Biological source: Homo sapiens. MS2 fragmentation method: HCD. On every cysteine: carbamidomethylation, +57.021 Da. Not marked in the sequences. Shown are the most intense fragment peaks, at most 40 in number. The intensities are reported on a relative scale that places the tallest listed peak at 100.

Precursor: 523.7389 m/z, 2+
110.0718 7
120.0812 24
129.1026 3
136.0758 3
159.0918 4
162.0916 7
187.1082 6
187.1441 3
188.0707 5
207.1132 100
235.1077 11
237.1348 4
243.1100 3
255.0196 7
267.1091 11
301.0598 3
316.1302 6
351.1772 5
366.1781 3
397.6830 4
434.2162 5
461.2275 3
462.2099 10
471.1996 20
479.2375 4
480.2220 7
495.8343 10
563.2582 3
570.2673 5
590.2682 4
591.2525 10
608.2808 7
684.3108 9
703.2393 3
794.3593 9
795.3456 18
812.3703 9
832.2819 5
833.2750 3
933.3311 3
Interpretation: SFQNVHEW
Confidence: very high, 99%
Modifications: none | Formula: C48H63N13O14 | Monoisotopic mass: 1045.4617 Da | Measured neutral mass: 1045.463 Da | Stretches of unproven order: H6-W8
Interpreted peaks:
110.0718,H immonium
120.0812,F immonium
159.0918,W immonium
207.1132,a(2)
235.1077,b(2)
237.1348,VH internal
243.1100,QN internal
267.1091,HE internal
316.1302,y(2)-H2O
351.1772,NVH internal
366.1781,VHE internal
397.6830,y(6)-H2O(2+)
471.1996,y(3)
479.2375,QNVH internal
480.2220,y(7)(2+)
570.2673,y(4)
684.3108,y(5)
794.3593,y(6)-H2O
795.3456,y(6)-NH3
812.3703,y(6)